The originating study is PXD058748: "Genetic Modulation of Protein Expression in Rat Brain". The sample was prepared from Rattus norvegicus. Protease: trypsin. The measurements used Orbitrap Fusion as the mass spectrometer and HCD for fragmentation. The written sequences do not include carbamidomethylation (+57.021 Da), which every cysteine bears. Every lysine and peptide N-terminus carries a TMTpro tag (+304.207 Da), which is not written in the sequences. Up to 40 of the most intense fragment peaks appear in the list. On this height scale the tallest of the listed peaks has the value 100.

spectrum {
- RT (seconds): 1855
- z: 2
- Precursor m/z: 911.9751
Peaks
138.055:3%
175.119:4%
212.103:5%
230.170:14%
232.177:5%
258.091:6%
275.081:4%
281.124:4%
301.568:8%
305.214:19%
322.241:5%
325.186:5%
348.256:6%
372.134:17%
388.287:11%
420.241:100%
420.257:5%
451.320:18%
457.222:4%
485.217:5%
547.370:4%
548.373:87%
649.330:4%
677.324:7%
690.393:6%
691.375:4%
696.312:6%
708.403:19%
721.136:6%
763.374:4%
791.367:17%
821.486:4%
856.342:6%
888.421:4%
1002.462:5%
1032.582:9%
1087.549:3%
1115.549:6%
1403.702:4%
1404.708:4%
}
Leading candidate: DPCNPNLCPK, probability 99%
Chemical formula: C65[13C]14H129N17[15N]4O23S2 | Mass error: -0.3 ppm | Backbone bonds with an ion: 8 of 9 | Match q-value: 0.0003
Assigned peaks:
| m/z | ion |
|---|---|
| 212.103 | int(NP) |
| 258.091 | int(PC) |
| 275.081 | int(CN) |
| 305.214 | cleaved tag |
| 325.186 | int(PNL) |
| 372.134 | int(PCN) |
| 420.241 | b1 |
| 451.320 | y1 |
| 485.217 | int(PNLC) |
| 548.373 | y2 |
| 649.330 | a3 |
| 677.324 | b3 |
| 690.393 | y3-H2O |
| 691.375 | y3-NH3 |
| 696.312 | int(PCNPNL) |
| 708.403 | y3 |
| 763.374 | a4 |
| 791.367 | b4 |
| 821.486 | y4 |
| 888.421 | b5 |
| 1002.462 | b6 |
| 1032.582 | y6 |
| 1087.549 | a7 |
| 1115.549 | b7 |
| 1403.702 | y9 |
| 1404.708 | y9 M+1 |